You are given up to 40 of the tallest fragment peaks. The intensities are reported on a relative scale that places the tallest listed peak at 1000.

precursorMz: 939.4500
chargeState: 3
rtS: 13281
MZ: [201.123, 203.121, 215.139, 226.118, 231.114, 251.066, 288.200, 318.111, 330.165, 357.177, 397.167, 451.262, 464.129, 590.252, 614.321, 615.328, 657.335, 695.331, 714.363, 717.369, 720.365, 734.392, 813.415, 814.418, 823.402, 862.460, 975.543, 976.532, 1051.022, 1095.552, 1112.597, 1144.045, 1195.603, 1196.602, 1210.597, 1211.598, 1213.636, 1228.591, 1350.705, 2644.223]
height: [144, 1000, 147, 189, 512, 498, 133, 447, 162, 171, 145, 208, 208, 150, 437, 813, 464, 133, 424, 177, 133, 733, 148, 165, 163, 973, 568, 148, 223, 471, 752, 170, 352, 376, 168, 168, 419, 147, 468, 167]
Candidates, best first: {"VMEGLDAFDDLMQHTHIQPWYLR as its M+1 isotope": "very likely, 90%"}
PTMs: none; Explained intensity: 57%; Taxon: Homo sapiens; Order not shown by the fragments: V1-M2, G4-Q13, P19-W20, L22-R23
Interpreted peaks:
- 203.12: a2
- 226.12: int(QP)
- 231.11: b2
- 288.20: y2
- 318.11: int(MEG)
- 357.18: int(GLDA)
- 451.26: y3
- 717.37: y5-NH3
- 734.39: y5
- 862.46: y6
- 975.54: y7
- 1095.55: y8-NH3
- 1112.60: y8
- 1196.60: y9-NH3
- 1213.64: y9
- 1228.59: y20++
- 1350.71: y10

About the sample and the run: Sample organism: Homo sapiens. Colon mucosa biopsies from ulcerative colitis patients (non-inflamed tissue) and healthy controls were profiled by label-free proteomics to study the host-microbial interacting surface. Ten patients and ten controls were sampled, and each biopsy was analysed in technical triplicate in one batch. Proteolysis: trypsin. Fragmentation by HCD.